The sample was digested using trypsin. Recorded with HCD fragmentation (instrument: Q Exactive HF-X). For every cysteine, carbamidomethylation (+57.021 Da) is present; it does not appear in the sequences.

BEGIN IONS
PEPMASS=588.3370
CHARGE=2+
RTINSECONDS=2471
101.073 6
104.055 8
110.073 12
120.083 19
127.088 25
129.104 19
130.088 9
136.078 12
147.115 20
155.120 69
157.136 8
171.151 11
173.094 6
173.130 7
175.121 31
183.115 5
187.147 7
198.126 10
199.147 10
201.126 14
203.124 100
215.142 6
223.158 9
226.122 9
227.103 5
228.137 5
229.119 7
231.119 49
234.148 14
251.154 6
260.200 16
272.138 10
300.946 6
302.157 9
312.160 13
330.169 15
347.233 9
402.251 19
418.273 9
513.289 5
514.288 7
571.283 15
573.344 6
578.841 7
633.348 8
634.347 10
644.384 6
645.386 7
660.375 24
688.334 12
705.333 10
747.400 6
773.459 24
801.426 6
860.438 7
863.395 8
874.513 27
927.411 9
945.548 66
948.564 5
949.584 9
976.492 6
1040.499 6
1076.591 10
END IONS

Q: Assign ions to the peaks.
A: y1 at 147.115; y2 at 234.148; y3 at 347.233; y4 at 418.273; y6 at 660.375; y7 at 773.459; y8 at 874.513; y9 at 945.548; y10 at 1076.591; b2 at 231.119; b3 at 302.157; y1-H2O at 129.104; y1-NH3 at 130.088; a2 at 203.124; internal-AT at 173.094; internal-LS-CO at 173.130; internal-LS-H2O at 183.115; internal-TL-CO at 187.147; internal-LS at 201.126; internal-TL at 215.142; internal-LN at 228.137; imm Q at 101.073; imm M at 104.055

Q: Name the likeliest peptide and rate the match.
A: VMATLNQALSK
ID confidence: 99%
Also possible: none close

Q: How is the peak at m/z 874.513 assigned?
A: m/z 874.513 is assigned as y8, that is, the last 8 residues (TLNQALSK), charge 1+.